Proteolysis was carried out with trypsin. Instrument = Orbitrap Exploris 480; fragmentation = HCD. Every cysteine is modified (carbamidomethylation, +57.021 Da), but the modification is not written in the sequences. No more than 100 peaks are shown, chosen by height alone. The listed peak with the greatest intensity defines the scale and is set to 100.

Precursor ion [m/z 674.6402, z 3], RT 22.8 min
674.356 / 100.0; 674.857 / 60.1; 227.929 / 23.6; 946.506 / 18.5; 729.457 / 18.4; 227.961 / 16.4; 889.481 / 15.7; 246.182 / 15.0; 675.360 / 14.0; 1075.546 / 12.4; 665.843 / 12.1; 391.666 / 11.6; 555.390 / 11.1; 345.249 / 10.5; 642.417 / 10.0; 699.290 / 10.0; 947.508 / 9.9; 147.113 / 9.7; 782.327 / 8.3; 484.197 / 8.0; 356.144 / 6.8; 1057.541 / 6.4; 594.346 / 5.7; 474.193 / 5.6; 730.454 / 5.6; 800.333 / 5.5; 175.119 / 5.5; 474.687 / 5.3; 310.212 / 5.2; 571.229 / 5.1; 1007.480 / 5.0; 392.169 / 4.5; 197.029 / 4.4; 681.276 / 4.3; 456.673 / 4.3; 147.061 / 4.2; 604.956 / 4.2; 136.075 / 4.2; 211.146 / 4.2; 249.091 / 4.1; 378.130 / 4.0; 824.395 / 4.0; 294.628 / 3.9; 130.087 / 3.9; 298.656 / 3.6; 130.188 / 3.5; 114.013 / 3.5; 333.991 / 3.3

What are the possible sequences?
AM[Oxidation]HQSQTM[Oxidation]EGCSSPIVVK, probability 99%

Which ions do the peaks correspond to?
130.087 = y1-NH3 | 147.113 = y1 | 211.146 = PI internal | 246.182 = y2 | 249.091 = TM[Oxidation] internal | 310.212 = PIV internal | 345.249 = y3 | 356.144 = b3 | 391.666 = b7-H2O^2+ | 392.169 = b7-H2O^2+ isotope | 474.193 = b8^2+ | 484.197 = b4 | 555.390 = y5 | 571.229 = b5 | 642.417 = y6 | 681.276 = b6-H2O | 699.290 = b6 | 729.457 = y7 | 730.454 = y7 isotope | 782.327 = b7-H2O | 800.333 = b7 | 889.481 = y8 | 946.506 = y9 | 947.508 = y9 isotope | 1057.541 = y10-H2O | 1075.546 = y10

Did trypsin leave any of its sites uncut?
No missed cleavages.

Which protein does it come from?
CUGBP Elav-like family member 2 (Celf2, Q9Z0H4, Mus musculus), residues 191 to 208 (shared; other genes: 2).

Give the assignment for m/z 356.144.
m/z 356.144 is assigned as b3, that is, the first 3 residues (AMH), charge 1+.

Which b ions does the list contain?
b3, b4, b5, b6, b7 and b8.